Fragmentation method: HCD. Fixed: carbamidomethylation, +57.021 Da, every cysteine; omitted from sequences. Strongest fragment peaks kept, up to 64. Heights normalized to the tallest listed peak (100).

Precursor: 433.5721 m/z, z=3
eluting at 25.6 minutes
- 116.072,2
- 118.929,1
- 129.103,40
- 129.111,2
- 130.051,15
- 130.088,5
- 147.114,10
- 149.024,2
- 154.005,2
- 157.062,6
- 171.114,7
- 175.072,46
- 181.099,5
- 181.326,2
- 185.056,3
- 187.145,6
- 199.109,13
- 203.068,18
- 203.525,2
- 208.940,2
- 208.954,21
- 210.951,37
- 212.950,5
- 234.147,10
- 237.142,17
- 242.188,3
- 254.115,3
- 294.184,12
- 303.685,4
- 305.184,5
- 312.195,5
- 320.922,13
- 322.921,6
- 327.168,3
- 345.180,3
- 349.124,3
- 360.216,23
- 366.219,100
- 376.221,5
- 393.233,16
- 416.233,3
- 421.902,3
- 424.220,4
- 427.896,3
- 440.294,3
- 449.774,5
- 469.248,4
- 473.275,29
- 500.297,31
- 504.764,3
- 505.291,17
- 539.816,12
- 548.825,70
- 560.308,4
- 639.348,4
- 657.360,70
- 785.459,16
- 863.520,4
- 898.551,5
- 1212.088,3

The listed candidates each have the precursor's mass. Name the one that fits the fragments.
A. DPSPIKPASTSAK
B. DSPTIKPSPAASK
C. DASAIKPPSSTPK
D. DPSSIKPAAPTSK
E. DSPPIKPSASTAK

The peptide is DSPTIKPSPAASK (B).

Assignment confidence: 0.99
Assigned peaks:
129.103 y_1-H2O
130.088 y_1-NH3
147.114 y_1
171.114 int. PT-CO
175.072 a_2
181.099 int. PT-H2O
185.056 b_2-H2O
199.109 int. PT
203.068 b_2
234.147 y_2
237.142 y_5++
242.188 int. IK
294.184 int. PTI-H2O
305.184 y_3
312.195 int. PTI
327.168 int. SPAA
366.219 y_11+++
376.221 y_4
393.233 y_8++
424.220 int. PSPAA
427.896 precursor-NH3+++
449.774 y_9++
473.275 y_5
500.297 y_10++
539.816 y_11-H2O++
548.825 y_11++
560.308 y_6
639.348 y_7-H2O
657.360 y_7
785.459 y_8
898.551 y_9